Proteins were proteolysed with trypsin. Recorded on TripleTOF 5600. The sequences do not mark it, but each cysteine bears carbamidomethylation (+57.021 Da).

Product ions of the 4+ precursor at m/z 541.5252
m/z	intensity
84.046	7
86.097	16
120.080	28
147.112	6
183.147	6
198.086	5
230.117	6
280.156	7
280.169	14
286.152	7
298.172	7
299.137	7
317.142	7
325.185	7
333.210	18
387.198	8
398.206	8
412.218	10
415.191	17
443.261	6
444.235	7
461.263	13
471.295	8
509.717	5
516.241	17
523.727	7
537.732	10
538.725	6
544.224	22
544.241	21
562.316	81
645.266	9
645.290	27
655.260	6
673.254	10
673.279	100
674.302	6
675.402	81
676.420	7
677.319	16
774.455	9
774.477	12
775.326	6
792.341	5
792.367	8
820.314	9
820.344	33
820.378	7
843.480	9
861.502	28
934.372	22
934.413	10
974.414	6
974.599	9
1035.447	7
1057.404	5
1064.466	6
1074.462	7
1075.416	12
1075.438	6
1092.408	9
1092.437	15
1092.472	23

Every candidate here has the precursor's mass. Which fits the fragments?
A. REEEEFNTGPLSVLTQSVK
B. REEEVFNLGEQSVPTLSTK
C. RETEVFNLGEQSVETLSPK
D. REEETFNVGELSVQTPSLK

Select A (REEEEFNTGPLSVLTQSVK).

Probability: 0.99
Assignments: 86.097 (imm. L/I), 120.080 (imm. F), 147.112 (y1), 286.152 (b2), 333.210 (y3), 387.198 (a3), 415.191 (b3), 443.261 (y4-H2O), 461.263 (y4), 509.717 (b8-NH3++), 516.241 (a4), 537.732 (b9-H2O++), 544.241 (b4), 562.316 (y5), 655.260 (b5-H2O), 673.279 (b5), 675.402 (y6), 774.477 (y7), 820.344 (b6), 843.480 (y8-H2O), 861.502 (y8), 934.372 (b7), 974.599 (y9), 1035.447 (b8), 1064.466 (a9), 1074.462 (b9-H2O), 1075.438 (b9-NH3), 1092.472 (b9)